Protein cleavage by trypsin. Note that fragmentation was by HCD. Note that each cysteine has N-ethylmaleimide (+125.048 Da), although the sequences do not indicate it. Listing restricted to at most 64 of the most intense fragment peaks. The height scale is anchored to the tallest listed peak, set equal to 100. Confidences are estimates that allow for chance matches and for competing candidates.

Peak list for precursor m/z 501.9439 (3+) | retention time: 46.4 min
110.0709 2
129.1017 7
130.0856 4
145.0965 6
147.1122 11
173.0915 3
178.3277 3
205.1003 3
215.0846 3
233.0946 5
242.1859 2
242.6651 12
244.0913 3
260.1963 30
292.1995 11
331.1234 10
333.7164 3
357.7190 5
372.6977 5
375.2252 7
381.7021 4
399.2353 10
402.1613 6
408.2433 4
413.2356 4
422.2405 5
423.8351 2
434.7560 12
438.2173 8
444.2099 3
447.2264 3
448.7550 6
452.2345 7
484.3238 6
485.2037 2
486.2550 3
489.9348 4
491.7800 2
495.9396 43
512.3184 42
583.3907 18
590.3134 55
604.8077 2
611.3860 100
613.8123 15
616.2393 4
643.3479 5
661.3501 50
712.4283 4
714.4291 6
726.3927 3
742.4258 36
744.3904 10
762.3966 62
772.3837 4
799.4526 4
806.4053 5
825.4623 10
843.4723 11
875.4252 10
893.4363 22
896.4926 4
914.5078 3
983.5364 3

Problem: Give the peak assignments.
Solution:
147.1122,y1 +K
260.1963,y2 +I
375.2252,y3 +D
590.3134,y5 +SQ
661.3501,y6 +A
762.3966,y7 +T
381.7021,y7^2
893.4363,y8 +M
447.2264,y8^2
399.2353,b3 +LRE
512.3184,b4 +I
611.3860,b5 +V
742.4258,b6 +M
843.4723,b7 +T
422.2405,b7^2
914.5078,b8 +A
129.1017,y1-H2O
130.0856,y1-NH3
242.1859,y2-H2O
486.2550,y4-NH3
744.3904,y7-H2O
372.6977,y7-H2O^2
875.4252,y8-H2O
438.2173,y8-H2O^2
825.4623,b7-H2O
413.2356,b7-H2O^2
896.4926,b8-H2O
448.7550,b8-H2O^2
983.5364,b9-H2O
613.8123,b11-H2O^2
484.3238,a4
583.3907,a5
714.4291,a6
495.9396,p-H2O^3
145.0965,int(TA-CO)
173.0915,int(TA)
205.1003,int(MT-CO)
215.0846,int(MT-H2O)
233.0946,int(MT)
244.0913,int(QD)
331.1234,int(SQD)
402.1613,int(ASQD)
444.2099,int(SQDI)

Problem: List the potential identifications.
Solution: LREIVMTASQDIK
Probability correct: 99%
Alternative assignments: -

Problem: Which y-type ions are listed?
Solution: y1, y2, y3, y5, y6, y7 and y8.

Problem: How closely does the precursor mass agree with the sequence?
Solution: From the calculated m/z, 501.9448, an error of -1.9 ppm follows.